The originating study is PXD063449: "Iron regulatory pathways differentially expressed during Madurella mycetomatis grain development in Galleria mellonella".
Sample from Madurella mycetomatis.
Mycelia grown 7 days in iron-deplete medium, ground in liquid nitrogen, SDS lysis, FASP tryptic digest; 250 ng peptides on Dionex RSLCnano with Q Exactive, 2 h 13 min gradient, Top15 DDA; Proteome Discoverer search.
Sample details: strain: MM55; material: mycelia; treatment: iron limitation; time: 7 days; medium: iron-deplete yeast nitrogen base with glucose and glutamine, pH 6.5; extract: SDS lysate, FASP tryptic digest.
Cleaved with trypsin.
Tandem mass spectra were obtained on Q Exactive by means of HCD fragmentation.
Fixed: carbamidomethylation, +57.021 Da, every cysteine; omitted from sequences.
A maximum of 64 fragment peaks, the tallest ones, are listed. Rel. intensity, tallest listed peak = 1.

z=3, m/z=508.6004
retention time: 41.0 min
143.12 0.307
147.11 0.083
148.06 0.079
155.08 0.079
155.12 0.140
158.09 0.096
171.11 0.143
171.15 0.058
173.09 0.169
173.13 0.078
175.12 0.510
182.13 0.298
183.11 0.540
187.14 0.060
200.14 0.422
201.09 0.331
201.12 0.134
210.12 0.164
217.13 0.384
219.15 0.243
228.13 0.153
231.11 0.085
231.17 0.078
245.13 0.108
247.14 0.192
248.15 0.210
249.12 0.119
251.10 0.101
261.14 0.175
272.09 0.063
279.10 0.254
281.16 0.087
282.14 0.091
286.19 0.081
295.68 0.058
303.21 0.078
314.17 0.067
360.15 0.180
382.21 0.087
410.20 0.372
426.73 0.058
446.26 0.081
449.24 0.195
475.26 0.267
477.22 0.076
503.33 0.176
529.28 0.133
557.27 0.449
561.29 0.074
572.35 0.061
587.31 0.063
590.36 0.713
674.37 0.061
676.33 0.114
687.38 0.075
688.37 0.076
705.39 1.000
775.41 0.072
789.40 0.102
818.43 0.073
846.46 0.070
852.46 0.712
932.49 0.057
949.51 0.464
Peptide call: QVAEFPFDSSIKR
Confidence: 0.99
Also possible: none found
Modified residues: none
Formula: C69H106N18O21
Theoretical neutral mass: 1522.7780 Da
Precursor error: +0.9 ppm
Matched intensity: 71%
Cleavages seen: 8 of 12
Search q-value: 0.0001
Species: Madurella mycetomatis
Matched peaks: 143.12 -> int(VA-28), 158.09 -> y1-17, 171.11 -> int(VA), 173.09 -> int(AE-28), 173.13 -> int(SI-28), 175.12 -> y1, 183.11 -> int(SI-18), 200.14 -> a2, 201.09 -> int(AE), 201.12 -> int(SI), 210.12 -> b2-18, 217.13 -> int(FP-28), 228.13 -> b2, 245.13 -> int(FP), 281.16 -> b3-18, 282.14 -> b3-17, 286.19 -> y2-17, 295.68 -> y5^2, 303.21 -> y2, 360.15 -> int(PFD), 410.20 -> b4-18, 426.73 -> y7^2, 475.26 -> y8^2, 503.33 -> y4, 557.27 -> b5-18, 572.35 -> y5-18, 590.36 -> y5, 687.38 -> y6-18, 688.37 -> y6-17, 705.39 -> y6, 852.46 -> y7, 932.49 -> y8-17, 949.51 -> y8